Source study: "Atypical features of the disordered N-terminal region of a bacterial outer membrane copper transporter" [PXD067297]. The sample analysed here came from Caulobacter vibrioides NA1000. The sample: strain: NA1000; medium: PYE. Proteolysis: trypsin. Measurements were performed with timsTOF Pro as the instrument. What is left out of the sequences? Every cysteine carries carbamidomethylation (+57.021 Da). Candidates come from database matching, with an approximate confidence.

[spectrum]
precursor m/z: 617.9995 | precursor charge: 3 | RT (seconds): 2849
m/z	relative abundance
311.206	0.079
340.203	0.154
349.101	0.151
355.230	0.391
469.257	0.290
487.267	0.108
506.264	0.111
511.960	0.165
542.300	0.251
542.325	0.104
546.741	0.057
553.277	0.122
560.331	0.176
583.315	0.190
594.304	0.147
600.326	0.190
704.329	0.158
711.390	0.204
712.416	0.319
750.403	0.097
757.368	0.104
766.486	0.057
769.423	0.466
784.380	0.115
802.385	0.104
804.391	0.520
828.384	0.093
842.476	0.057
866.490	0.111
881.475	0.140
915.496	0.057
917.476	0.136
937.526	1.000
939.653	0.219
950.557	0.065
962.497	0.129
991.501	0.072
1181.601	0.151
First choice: QIIMGCVLPAGLGQAPAR [0.90]
Molecular formula: C80H138N24O22S2; Bond coverage: 6 of 17; Protein match: Acetyl-CoA acetyltransferase (CCNA_00938, A0A0H3C4Z7); Location: 53-70; Protein's organism: Caulobacter vibrioides
Peak annotations: 542.300 [y5]; 712.416 [y7]; 769.423 [y8]; 937.526 [y10]; 469.257 [y10++]; 355.230 [b3]; 802.385 [b7]; 915.496 [b8]; 784.380 [b7-H2O]